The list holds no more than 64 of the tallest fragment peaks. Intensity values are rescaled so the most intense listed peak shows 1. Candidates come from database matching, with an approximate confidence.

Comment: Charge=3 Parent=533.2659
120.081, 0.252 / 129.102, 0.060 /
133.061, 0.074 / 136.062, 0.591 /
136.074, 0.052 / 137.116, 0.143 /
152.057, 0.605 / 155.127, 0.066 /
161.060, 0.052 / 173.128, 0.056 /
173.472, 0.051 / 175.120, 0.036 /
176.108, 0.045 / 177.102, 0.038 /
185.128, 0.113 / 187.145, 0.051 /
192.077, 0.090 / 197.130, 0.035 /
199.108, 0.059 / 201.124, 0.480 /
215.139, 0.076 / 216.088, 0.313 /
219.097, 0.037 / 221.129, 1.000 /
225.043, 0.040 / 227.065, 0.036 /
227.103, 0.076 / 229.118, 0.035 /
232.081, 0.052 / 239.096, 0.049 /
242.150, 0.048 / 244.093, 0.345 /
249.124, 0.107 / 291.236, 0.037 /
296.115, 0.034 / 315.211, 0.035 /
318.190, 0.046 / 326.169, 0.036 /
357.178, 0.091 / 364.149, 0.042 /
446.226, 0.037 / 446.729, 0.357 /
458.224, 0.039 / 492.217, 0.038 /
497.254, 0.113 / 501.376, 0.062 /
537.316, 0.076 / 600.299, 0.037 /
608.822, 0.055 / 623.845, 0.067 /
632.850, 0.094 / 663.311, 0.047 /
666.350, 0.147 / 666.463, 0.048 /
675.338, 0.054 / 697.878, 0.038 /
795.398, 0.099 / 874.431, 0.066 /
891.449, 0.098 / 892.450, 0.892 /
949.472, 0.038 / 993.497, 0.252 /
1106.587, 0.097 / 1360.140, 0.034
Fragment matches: 185.128 -> y1+; 537.316 -> y4+; 666.350 -> y5+; 795.398 -> y6+; 892.450 -> y7+; 446.729 -> y7++; 993.497 -> y8+; 497.254 -> y8++; 1106.587 -> y9+; 675.338 -> y11++; 249.124 -> b2+; 364.149 -> b3+; 874.431 -> y7-H2O+; 608.822 -> y10-H2O++; 221.129 -> a2+; 187.145 -> LT-CO internal; 197.130 -> LT-H2O internal; 199.108 -> TP internal; 215.139 -> LT internal; 227.103 -> PE internal; 242.150 -> QL internal; 244.093 -> DQ internal; 357.178 -> DQL internal; 458.224 -> DQLT internal; 120.081 -> imm F
Plausible peptides:
  TFDQLTPEESK[Label:13C(6)15N(2)]ER[Label:13C(6)15N(4)] (very strong)
Modified residues: a heavy SILAC label on K11 and a heavy SILAC label on R13; Calculated mass: 1596.7750 Da; Explained intensity: 54%; Organism: Homo sapiens; Precursor neutral mass: 1596.776 Da

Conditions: The specimen is from Homo sapiens. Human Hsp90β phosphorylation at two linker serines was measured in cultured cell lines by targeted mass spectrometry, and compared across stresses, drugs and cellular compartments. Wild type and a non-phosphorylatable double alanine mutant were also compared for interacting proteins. MS instrument: Orbitrap Fusion.